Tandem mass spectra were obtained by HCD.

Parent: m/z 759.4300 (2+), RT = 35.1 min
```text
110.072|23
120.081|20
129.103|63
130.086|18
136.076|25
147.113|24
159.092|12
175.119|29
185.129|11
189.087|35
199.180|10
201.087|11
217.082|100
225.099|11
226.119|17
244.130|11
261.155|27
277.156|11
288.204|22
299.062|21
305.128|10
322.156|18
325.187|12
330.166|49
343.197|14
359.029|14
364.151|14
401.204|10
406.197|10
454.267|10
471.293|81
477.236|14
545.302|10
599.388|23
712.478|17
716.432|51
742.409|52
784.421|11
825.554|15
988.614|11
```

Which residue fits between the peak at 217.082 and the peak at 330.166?
Gap of 113.084 observed, consistent with residue mass 113.084 for leucine or isoleucine (L/I).

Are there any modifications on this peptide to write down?
No reportable modification.

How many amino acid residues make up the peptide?
A total of 13 residues.

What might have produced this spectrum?
* SELAEYLIKPLNK - almost certain

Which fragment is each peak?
[(129.103, "y1-H2O"), (130.086, "y1-NH3"), (136.076, "imm Y"), (147.113, "y1"), (185.129, "int(LA)"), (189.087, "a2"), (201.087, "int(AE)"), (217.082, "b2"), (244.130, "y2-NH3"), (261.155, "y2"), (277.156, "int(YL)"), (325.187, "int(PLN)"), (330.166, "b3"), (364.151, "int(AEY)"), (401.204, "b4"), (406.197, "int(EYL)"), (454.267, "y4-NH3"), (471.293, "y4"), (477.236, "int(LAEY)"), (599.388, "y5"), (712.478, "y6"), (825.554, "y7"), (988.614, "y8")]

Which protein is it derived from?
E3 UFM1-protein ligase 1 (UFL1, O94874), residues 499 to 511.

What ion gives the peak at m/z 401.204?
m/z 401.204 is identified as b4, representing the first 4 residues (SELA), charge 1+.

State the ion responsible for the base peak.
The identity of the m/z 217.082 peak is b2: the first 2 residues (SE), charge 1+.

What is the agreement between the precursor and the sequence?
The mass error is -3.1 ppm, as the calculated m/z is 759.4323.